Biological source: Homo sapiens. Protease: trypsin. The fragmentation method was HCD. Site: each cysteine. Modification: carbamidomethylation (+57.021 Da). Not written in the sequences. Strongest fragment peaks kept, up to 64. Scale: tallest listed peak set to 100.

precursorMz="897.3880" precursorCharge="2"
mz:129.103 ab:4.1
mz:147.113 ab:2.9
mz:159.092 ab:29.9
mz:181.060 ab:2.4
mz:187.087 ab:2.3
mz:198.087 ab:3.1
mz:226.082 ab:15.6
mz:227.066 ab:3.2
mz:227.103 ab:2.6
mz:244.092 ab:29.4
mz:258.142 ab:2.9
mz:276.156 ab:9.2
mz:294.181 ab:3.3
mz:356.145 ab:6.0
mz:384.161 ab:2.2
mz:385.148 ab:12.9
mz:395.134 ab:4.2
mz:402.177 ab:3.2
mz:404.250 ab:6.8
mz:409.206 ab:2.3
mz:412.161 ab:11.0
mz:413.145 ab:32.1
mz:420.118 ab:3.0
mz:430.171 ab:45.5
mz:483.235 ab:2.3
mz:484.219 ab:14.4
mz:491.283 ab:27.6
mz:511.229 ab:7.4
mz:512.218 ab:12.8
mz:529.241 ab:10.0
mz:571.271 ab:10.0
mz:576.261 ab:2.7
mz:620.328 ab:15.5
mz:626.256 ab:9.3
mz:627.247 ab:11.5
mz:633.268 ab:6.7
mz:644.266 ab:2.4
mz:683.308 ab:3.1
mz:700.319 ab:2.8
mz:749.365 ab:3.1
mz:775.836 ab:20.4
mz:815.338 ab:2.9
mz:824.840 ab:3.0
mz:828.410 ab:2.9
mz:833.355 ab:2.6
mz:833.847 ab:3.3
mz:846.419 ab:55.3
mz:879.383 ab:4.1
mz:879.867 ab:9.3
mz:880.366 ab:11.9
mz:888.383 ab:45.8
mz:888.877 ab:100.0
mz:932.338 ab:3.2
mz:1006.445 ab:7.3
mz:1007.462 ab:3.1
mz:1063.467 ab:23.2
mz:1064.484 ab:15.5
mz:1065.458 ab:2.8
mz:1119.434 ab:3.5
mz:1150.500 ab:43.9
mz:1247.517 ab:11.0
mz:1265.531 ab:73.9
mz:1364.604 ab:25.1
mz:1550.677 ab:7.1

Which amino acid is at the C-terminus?
Lysine, i.e. K.

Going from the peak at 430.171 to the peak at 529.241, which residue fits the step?
The spacing comes out at 99.070. That corresponds to valine (V), residue mass 99.068.

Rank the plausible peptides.
QDWVDSGCPEESKEK
ID confidence: almost certain
Other possibilities: -

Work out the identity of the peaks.
129.103 y1-H2O, 147.113 y1, 159.092 imm(W), 226.082 b2-H2O, 227.066 b2-NH3, 227.103 internal-PE, 244.092 b2, 258.142 y2-H2O, 276.156 y2, 356.145 internal-PEE, 402.177 a3, 404.250 y3, 412.161 b3-H2O, 413.145 b3-NH3, 420.118 internal-DSGC, 430.171 b3, 491.283 y4, 511.229 b4-H2O, 512.218 b4-NH3, 529.241 b4, 571.271 internal-PEESK, 620.328 y5, 626.256 b5-H2O, 627.247 b5-NH3, 633.268 y11²⁺, 644.266 b5, 700.319 internal-PEESKE, 749.365 y6, 775.836 y13²⁺, 824.840 y14-NH3²⁺, 828.410 y7-H2O, 833.355 y14²⁺, 846.419 y7, 888.383 precursor-H2O²⁺, 888.877 precursor-NH3²⁺, 1006.445 y8, 1063.467 y9, 1150.500 y10, 1247.517 y11-H2O, 1265.531 y11, 1364.604 y12, 1550.677 y13